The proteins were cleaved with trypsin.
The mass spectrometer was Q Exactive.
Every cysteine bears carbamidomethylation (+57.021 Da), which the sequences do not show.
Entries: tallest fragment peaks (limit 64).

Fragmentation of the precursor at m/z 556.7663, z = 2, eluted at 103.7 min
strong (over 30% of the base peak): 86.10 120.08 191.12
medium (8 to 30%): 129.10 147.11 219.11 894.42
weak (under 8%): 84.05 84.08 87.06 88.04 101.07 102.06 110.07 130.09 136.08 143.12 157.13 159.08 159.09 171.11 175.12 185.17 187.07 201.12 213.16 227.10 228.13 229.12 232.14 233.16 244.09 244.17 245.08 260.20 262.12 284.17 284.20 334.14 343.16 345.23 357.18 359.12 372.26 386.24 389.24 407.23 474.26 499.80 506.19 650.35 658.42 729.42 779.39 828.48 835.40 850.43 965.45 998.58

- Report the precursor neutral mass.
  By the relation M = (m/z − 1.00728) × 2, M is 1111.518 Da.

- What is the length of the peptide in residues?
  Peptide length = 9 residues.

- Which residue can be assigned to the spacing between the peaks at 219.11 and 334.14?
  Gap: 115.03 | Match: aspartate (D) | Residue mass: 115.03

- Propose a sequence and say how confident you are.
  FADENFELK
Confidence: 0.99

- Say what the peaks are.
  120.08 immonium F; 86.10 immonium L/I; 191.12 a2+; 894.42 y7+; 129.10 y1-H2O+; 219.11 b2+; 147.11 y1+; 84.08 immonium K-NH3; 965.45 y8+; 102.06 immonium E; 187.07 int AD; 260.20 y2+; 159.08 int AD-CO; 130.09 y1-NH3+; 389.24 y3+; 650.35 y5+; 245.08 int DE; 359.12 int DEN; 334.14 b3+; 87.06 immonium N; 244.09 int EN; 779.39 y6+; 506.19 int DENF; 262.12 int NF; 84.05 immonium E-H2O; 88.04 immonium D

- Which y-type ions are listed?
  y1, y2, y3, y5, y6, y7 and y8.